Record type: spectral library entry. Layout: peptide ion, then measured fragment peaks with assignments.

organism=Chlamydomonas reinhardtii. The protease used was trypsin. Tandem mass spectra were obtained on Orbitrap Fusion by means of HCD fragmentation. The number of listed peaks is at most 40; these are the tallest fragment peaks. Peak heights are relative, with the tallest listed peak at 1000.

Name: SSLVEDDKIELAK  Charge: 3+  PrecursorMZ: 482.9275
173.483, 1000
580.314, 588 <y_10^2>
750.411, 334
530.780, 308 <y_9^2>
865.443, 238
458.309, 222
185.165, 208 <int. LV-CO>
1060.551, 205 <y_9>
147.076, 203 <a_2>
521.774, 181 <y_9-H2O^2>
130.086, 179 <y_1-NH3>
129.102, 171 <y_1-H2O>
201.123, 158 <y_2-NH3>
637.357, 153 <y_11^2 iso1>
136.076, 150
143.118, 147
147.113, 146 <y_1>
175.071, 146 <b_2>
369.188, 140
533.254, 136
532.252, 127
476.924, 126 <precursor-H2O^3>
270.145, 123 <b_3-H2O>
213.160, 122 <int. LV>
931.509, 119 <y_8>
682.306, 117
173.128, 117
1388.199, 116
587.351, 113
460.277, 111 <y_4>
129.066, 108
636.856, 105 <y_11^2>
175.119, 104
229.118, 99 <int. VE>
698.317, 95
680.369, 93 <y_12^2>
173.478, 91
547.303, 89
408.744, 89 <y_7^2>
187.108, 88
Match confidence: near certain, 99%